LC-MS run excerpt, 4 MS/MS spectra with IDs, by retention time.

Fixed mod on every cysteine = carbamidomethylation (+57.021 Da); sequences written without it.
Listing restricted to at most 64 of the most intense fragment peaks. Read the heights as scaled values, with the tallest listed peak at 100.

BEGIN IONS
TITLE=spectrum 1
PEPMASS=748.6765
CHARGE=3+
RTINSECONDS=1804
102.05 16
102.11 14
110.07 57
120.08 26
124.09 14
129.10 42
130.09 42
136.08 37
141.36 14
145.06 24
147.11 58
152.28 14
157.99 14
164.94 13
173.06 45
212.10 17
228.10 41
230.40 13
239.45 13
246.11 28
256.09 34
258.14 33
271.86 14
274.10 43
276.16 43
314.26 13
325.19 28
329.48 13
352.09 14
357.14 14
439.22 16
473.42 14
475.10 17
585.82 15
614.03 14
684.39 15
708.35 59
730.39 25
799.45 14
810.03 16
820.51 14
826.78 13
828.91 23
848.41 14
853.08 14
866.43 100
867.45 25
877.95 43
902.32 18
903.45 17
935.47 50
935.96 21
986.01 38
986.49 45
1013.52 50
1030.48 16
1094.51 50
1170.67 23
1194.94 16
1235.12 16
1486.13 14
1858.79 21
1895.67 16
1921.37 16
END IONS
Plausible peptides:
1) DGTTDVTRTM[Oxidation]HFGTPTAYEK (prob. 90%)
Assignments:
* 102.05 = imm. E
* 110.07 = imm. H
* 120.08 = imm. F
* 129.10 = y1-H2O
* 130.09 = y1-NH3
* 136.08 = imm. Y
* 145.06 = a2
* 147.11 = y1
* 173.06 = b2
* 246.11 = a3
* 256.09 = b3-H2O
* 258.14 = y2-H2O
* 274.10 = b3
* 276.16 = y2
* 357.14 = b4-H2O
* 439.22 = y3
* 708.35 = y6
* 848.41 = y8-H2O
* 866.43 = y8
* 1030.48 = b10-CH4SO

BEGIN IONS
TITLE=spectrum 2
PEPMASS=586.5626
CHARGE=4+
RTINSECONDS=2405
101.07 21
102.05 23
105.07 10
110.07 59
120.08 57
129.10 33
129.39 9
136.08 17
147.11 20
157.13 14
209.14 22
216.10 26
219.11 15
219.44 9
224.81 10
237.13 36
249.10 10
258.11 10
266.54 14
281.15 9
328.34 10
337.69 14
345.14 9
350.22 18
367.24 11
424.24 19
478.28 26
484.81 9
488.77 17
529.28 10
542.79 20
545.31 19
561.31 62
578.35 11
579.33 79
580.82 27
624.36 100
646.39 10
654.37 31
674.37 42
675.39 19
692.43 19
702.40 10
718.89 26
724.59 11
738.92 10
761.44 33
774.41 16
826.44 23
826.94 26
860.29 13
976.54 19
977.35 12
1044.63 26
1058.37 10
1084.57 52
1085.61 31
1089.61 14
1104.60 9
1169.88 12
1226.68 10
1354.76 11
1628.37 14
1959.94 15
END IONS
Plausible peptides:
1) HVIQTLSQEFALSQHPHSRK (prob. 90%)
Assignments:
* 101.07 = imm. Q
* 102.05 = imm. E
* 110.07 = imm. H
* 120.08 = imm. F
* 129.10 = y1-H2O
* 147.11 = y1
* 209.14 = a2
* 216.10 = int(SQ)
* 219.11 = int(FA)
* 237.13 = b2
* 258.11 = int(QE)
* 345.14 = int(SQE)
* 350.22 = b3
* 478.28 = b4
* 488.77 = y8^2
* 545.31 = y9^2
* 561.31 = b5-H2O
* 579.33 = b5
* 580.82 = y10^2
* 624.36 = y5
* 654.37 = y11^2
* 675.39 = b6-NH3
* 692.43 = b6
* 718.89 = b13-H2O^2
* 761.44 = b7-H2O
* 774.41 = y13-NH3^2
* 1089.61 = y9

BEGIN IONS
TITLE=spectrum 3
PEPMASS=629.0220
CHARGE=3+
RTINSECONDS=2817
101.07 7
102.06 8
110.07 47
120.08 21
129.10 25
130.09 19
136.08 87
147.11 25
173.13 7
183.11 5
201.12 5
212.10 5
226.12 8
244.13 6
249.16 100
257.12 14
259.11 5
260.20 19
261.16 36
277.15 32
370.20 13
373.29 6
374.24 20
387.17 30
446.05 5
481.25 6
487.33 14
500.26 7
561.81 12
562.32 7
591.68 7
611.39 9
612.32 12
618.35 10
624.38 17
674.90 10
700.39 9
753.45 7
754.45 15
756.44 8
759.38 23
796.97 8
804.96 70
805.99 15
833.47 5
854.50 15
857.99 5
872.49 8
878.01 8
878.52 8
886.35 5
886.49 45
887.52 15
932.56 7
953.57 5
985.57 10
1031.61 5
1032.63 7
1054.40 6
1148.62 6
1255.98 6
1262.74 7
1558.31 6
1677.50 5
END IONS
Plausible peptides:
1) LYTGLREVVTEHLINK (prob. 99%)
Assignments:
* 102.06 = imm. E
* 110.07 = imm. H
* 129.10 = y1-H2O
* 130.09 = y1-NH3
* 136.08 = imm. Y
* 147.11 = y1
* 173.13 = int(VT-CO)
* 183.11 = int(VT-H2O)
* 201.12 = int(VT)
* 244.13 = y2-NH3
* 249.16 = a2
* 261.16 = y2
* 277.15 = b2
* 374.24 = y3
* 487.33 = y4
* 624.38 = y5
* 804.96 = y14^2
* 886.49 = y15^2

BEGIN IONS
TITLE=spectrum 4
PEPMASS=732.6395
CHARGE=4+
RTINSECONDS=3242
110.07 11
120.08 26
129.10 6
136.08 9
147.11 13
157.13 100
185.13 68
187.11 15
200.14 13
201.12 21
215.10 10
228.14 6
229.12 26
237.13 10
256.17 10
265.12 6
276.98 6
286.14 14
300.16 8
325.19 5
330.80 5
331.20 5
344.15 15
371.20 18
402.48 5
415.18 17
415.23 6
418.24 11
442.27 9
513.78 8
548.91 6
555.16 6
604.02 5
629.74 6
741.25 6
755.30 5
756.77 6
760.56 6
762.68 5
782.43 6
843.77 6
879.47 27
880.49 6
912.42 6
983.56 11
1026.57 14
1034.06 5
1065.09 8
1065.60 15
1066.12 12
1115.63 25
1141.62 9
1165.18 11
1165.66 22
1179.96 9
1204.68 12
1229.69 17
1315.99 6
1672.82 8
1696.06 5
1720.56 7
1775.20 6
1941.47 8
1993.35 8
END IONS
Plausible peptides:
1) ALADVEVTYTVQRNILDFPQHVSPSK (prob. 90%)
Assignments:
* 110.07 = imm. H
* 120.08 = imm. F
* 129.10 = y1-H2O
* 136.08 = imm. Y
* 147.11 = y1
* 157.13 = a2
* 185.13 = b2
* 256.17 = b3
* 286.14 = int(ADV)
* 300.16 = int(LAD)
* 331.20 = y3
* 344.15 = int(DVE)
* 371.20 = b4
* 415.18 = int(ADVE)
* 418.24 = y4
* 513.78 = y9^2
* 782.43 = y7
* 879.47 = y8
* 1065.09 = y18^2

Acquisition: Species: Homo sapiens. Cleavage enzyme: trypsin. Acquired with HCD fragmentation.